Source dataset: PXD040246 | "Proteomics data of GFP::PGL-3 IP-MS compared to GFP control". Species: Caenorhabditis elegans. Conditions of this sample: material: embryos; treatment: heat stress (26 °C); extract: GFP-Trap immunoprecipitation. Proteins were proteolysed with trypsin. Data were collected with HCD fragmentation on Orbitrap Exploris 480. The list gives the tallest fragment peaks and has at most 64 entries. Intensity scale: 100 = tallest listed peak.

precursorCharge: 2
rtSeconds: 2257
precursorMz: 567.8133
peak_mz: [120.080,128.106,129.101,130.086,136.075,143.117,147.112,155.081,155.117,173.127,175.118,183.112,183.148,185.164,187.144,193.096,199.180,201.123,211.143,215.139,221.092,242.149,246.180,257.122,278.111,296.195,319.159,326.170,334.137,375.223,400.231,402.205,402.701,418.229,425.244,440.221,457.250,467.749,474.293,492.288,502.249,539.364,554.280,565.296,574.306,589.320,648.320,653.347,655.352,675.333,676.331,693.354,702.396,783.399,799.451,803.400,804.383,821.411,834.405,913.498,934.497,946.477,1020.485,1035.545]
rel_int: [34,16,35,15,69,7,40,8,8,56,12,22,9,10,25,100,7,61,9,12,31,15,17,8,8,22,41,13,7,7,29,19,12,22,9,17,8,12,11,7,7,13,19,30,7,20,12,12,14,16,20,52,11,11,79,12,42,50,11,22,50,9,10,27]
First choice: VTIQQFVD[+57.0215]K (prob. 0.90)
Modified residues: carbamidomethylation on D8
Bond coverage: 8 of 8
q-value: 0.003
Measured neutral mass: 1133.612 Da
Ion assignments:
201.12: b2
173.13: a2
693.35: y5
821.41: y6
934.50: y7
804.38: y6-NH3
319.16: y2
147.11: y1
129.10: y1-H2O
120.08: F immonium
565.30: y4
1035.55: y8
187.14: internal-TI-CO
418.23: y3
296.20: b3-H2O
183.11: b2-H2O
676.33: y5-NH3
402.21: y6-H2O²⁺
130.09: y1-NH3
242.15: internal-IQ
215.14: internal-TI
402.70: y6-NH3²⁺
803.40: y6-H2O
467.75: y7²⁺
425.24: b4-NH3
257.12: internal-QQ